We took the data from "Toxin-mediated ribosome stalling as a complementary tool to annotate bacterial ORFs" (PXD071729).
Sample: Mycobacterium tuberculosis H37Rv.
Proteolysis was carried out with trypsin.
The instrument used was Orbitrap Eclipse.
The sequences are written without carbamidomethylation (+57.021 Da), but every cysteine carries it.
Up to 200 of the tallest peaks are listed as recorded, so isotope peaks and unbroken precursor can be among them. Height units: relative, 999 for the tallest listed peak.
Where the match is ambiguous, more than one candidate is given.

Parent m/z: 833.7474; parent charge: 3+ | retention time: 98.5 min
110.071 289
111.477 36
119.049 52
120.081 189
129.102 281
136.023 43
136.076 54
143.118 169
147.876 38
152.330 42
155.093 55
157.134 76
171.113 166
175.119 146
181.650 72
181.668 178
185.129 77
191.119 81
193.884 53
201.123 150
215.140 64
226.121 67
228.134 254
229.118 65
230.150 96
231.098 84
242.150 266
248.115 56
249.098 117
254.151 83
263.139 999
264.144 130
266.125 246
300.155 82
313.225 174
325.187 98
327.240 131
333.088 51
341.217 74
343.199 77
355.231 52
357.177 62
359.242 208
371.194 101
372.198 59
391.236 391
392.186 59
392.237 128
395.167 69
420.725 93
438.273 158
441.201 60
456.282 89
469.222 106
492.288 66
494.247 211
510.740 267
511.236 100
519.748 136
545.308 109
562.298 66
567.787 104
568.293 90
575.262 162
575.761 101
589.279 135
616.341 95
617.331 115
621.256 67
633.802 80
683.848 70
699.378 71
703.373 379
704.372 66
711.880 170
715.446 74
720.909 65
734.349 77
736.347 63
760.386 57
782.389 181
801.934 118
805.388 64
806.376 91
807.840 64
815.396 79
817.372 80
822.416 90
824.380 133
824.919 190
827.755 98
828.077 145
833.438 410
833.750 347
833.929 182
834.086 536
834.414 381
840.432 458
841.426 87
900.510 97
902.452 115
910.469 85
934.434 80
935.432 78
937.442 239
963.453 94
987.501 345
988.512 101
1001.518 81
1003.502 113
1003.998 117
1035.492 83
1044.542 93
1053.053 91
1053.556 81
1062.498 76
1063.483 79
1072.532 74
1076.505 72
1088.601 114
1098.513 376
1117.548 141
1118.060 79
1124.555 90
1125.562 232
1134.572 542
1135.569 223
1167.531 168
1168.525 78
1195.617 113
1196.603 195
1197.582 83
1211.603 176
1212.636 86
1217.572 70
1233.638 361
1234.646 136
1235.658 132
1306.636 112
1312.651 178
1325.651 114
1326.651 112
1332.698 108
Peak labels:
* 110.071 = Imm-H
* 120.081 = Imm-F
* 143.118 = internal VA-CO
* 157.134 = internal AL-CO
* 171.113 = internal VA
* 175.119 = y1
* 185.129 = internal AL
* 201.123 = internal EV-CO
* 215.140 = internal IT
* 229.118 = internal EV
* 231.098 = internal TE
* 248.115 = b2-H2O
* 249.098 = b2-NH3
* 266.125 = b2
* 300.155 = internal EVA
* 357.177 = internal QEV
* 359.242 = y3
* 371.194 = internal ADAL
* 395.167 = b3
* 420.725 = y8²⁺
* 469.222 = b9²⁺
* 494.247 = y9²⁺
* 510.740 = b10-H2O²⁺
* 511.236 = b10-NH3²⁺
* 519.748 = b10²⁺
* 545.308 = y5
* 567.787 = y10²⁺
* 568.293 = y10²⁺ M+1
* 575.262 = b11-H2O²⁺
* 575.761 = b11-H2O²⁺ M+1
* 616.341 = y6
* 617.331 = y11²⁺
* 633.802 = b12²⁺
* 703.373 = y7
* 704.372 = y7 M+1
* 822.416 = y8-H2O
* 827.755 = prec-H2O³⁺
* 828.077 = prec-NH3³⁺
* 833.750 = prec³⁺
* 834.086 = prec³⁺ M+1
* 834.414 = prec³⁺ M+2
* 840.432 = y8
* 910.469 = y17²⁺
* 937.442 = b9
* 987.501 = y9
* 988.512 = y9 M+1
* 1003.502 = y19²⁺
* 1003.998 = y19²⁺ M+1
* 1062.498 = b20-NH3²⁺
* 1117.548 = y21²⁺
* 1134.572 = y10
* 1135.569 = y10 M+1
* 1167.531 = b11
* 1168.525 = b11 M+1
* 1233.638 = y11
* 1234.646 = y11 M+1
* 1235.658 = y11 M+2
* 1332.698 = y12
Plausible peptides: {"HQEVADSGITEVVFFHSAADALR": 0.99}
Formula: C110H167N31O36
Precursor mass error: +0.5 ppm
Share of listed intensity explained: 48%
Bonds covered: 16 of 22
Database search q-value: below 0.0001
From protein: Uncharacterized protein (Rv1676, O53923)
Organism: Mycobacterium tuberculosis
Stretches of unproven order: H1-Q2, A5-D6, S7-I9, A19-D20, A21-L22